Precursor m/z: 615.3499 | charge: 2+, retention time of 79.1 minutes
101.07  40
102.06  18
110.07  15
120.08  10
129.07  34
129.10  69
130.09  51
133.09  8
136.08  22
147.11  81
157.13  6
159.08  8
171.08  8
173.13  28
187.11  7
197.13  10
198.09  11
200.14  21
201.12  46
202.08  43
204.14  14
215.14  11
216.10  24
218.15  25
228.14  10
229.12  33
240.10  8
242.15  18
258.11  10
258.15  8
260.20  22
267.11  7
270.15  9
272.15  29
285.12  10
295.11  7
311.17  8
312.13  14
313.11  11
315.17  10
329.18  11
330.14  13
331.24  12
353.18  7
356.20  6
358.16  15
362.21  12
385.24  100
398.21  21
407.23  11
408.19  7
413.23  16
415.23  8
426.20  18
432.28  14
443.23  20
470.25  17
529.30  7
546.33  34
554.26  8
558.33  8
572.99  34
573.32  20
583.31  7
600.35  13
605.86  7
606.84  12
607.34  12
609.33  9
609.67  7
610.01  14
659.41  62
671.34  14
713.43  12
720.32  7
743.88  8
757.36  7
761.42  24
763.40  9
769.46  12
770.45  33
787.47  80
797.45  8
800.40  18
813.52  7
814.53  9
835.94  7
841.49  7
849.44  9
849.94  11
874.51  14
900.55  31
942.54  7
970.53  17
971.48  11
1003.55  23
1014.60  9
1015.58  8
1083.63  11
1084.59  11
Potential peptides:
1. GASNIQLNTIAK - 99%
Theoretical neutral mass: 1228.6776 Da | Cleavages seen: 10 of 11 | Protein match: Short/branched chain specific acyl-CoA dehydrogenase, mitochondrial (ACADSB, P45954) | Protein positions: 415-426 | Taxon: Homo sapiens | Order taken from the database: G1-A2
Annotated peaks: 147.11 is y1, 218.15 is y2, 331.24 is y3, 432.28 is y4, 546.33 is y5, 659.41 is y6, 787.47 is y7, 900.55 is y8, 1014.60 is y9, 129.07 is b2, 216.10 is b3, 330.14 is b4, 443.23 is b5, 129.10 is y1-H2O, 130.09 is y1-NH3, 200.14 is y2-H2O, 201.12 is y2-NH3, 529.30 is y5-NH3, 769.46 is y7-H2O, 770.45 is y7-NH3, 385.24 is y7-H2O^2+, 1083.63 is y10-H2O, 1084.59 is y10-NH3, 198.09 is b3-H2O, 312.13 is b4-H2O, 313.11 is b4-NH3, 426.20 is b5-NH3, 554.26 is b6-NH3, 101.07 is a2, 415.23 is a5, 159.08 is AS internal, 197.13 is TI-H2O internal, 202.08 is SN internal, 215.14 is TI internal, 228.14 is NI internal, 242.15 is IQ internal, 311.17 is LNT-H2O internal, 315.17 is SNI internal, 329.18 is LNT internal, 356.20 is NIQ internal

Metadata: Sample origin: Homo sapiens. Sample details: method: Q Exactive, LC-MS/MS. The fragments were produced by HCD.